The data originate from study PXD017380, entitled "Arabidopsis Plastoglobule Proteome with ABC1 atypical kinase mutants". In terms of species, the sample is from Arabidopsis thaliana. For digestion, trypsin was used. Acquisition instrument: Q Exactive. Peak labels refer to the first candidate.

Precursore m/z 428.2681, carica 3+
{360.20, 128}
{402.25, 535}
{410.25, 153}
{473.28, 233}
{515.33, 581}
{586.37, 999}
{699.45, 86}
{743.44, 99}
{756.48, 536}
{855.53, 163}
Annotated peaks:
402.25 y3
515.33 y4
586.37 y5
699.45 y6
756.48 y7
Candidates:
1. SALGVVGLALNLR - 99%
Molecular formula: C57H103N17O16 | Mass error: +4.4 ppm | Backbone bonds with an ion: 5 of 12 | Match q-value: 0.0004 | Protein: Photosystem II D2 protein (psbD, P56761) | Peptide ends: one end was not made by the enzyme